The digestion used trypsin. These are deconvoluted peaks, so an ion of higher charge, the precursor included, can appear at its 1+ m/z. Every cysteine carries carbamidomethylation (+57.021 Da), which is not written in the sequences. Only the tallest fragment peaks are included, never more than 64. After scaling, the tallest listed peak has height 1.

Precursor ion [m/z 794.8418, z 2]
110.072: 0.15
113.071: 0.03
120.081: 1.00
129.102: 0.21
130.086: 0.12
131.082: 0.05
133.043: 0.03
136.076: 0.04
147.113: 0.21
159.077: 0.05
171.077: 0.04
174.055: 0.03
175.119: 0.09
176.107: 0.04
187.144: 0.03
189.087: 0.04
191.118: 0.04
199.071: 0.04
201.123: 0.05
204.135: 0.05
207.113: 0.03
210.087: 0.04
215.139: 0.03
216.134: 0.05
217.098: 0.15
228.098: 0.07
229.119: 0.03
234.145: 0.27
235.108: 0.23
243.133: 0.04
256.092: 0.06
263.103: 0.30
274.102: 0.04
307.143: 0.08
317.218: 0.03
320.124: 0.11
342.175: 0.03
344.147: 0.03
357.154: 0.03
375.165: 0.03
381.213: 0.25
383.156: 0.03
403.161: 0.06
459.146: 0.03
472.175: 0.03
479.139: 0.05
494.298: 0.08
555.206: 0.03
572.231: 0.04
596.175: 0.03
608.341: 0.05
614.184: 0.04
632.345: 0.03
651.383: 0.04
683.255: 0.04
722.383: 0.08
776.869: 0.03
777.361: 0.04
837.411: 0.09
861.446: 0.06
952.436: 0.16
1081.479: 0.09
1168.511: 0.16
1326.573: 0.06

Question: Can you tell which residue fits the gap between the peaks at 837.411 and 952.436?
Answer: Here the gap is 115.025, a match for aspartate (D) with its residue mass of 115.027.

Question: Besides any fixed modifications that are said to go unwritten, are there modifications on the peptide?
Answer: Yes. Modification list: deamidation on N2.

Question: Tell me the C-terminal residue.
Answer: Lysine, symbol K.

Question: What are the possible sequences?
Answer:
1) FN(+0.98)GTSEDDNNLFSK, probability 98%

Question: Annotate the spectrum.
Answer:
147.11: y1
234.15: y2
381.21: y3
494.30: y4
608.34: y5
722.38: y6
837.41: y7
952.44: y8
1081.48: y9
1168.51: y10
1326.57: y12
263.10: b2
320.12: b3
129.10: y1-H2O
130.09: y1-NH3
216.13: y2-H2O
403.16: b4-H2O
235.11: a2
131.08: internal GT-CO
159.08: internal GT
171.08: internal TS-H2O
189.09: internal TS
256.09: internal N(+0.98)GT-H2O
274.10: internal N(+0.98)GT
342.18: internal NNL
459.15: internal DDNN
120.08: immonium F

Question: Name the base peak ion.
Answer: The ion immonium F gives the peak at m/z 120.081; it corresponds to the immonium ion of phenylalanine.

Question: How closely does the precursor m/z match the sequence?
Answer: By calculation the m/z is 794.8417, which means an error of +0.1 ppm.

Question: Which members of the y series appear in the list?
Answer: y1, y2, y3, y4, y5, y6, y7, y8, y9, y10 and y12.